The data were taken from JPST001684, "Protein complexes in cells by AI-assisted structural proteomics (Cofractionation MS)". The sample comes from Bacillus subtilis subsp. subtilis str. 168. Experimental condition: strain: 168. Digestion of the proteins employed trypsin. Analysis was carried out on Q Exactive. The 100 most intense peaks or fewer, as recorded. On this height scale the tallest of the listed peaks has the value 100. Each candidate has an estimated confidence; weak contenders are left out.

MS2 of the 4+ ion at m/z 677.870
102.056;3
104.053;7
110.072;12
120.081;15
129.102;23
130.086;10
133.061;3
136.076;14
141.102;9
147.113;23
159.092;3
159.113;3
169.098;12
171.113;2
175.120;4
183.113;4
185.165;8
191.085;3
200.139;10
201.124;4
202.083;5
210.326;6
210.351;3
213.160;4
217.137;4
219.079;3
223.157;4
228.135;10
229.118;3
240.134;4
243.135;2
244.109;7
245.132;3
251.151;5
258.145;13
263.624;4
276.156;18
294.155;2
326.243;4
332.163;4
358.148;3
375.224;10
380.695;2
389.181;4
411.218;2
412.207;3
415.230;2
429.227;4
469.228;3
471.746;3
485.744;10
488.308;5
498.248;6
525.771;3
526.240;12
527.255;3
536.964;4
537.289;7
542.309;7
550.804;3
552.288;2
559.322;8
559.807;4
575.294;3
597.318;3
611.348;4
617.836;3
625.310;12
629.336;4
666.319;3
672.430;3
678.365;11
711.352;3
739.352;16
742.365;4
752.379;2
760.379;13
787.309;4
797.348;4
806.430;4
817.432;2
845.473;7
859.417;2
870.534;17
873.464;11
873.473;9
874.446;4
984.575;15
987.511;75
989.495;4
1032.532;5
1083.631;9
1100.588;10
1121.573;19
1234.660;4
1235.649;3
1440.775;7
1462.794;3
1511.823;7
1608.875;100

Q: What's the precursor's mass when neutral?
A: 2707.451 Da, the result of (m/z minus 1.00728) times 4.

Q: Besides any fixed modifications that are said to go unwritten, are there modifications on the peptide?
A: Nope.

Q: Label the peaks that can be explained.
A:
y1	147.113
y2	276.156
y3	375.224
y4	488.308
y6	672.430
y8	870.534
y9	984.575
y10	1083.631
y13	1440.775
y14	1511.823
y15	1608.875
y15³⁺	536.964
y22³⁺	806.430
b3	429.227
b4	542.309
b5	629.336
b6	760.379
b6²⁺	380.695
b7	873.464
b8	987.511
b9	1100.588
b9²⁺	550.804
y1-H2O	129.102
y1-NH3	130.086
y2-H2O	258.145
b3-H2O	411.218
b6-H2O	742.365
b8-NH3²⁺	485.744
a7	845.473
int PA-CO	141.102
int PA	169.098
int IS-H2O	183.113
int LV-CO	185.165
int SM-CO	191.085
int IN-CO	200.139
int IS	201.124
int LV	213.160
int MI-CO	217.137
int SM	219.079
int HI-CO	223.157
int IN	228.135
int VE	229.118
int MI	245.132
int HI	251.151
int GHV	294.155
int ISM	332.163
int PAYG	389.181
int PAYGH	526.240
int PAYGHV	625.310
E immonium	102.056
M immonium	104.053
H immonium	110.072
Y immonium	136.076

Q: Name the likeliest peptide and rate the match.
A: KYHISMINIPAYGHVNPTLALVEK - 0.99

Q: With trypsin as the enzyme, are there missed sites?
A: Number missed: 1, directly after K1.

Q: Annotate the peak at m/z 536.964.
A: The ion observed at m/z 536.964 is y15³⁺. It represents the last 15 residues (PAYGHVNPTLALVEK), charge 3+.

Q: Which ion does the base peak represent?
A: The peak at m/z 1608.875 comes from y15, that is, the last 15 residues (PAYGHVNPTLALVEK), charge 1+.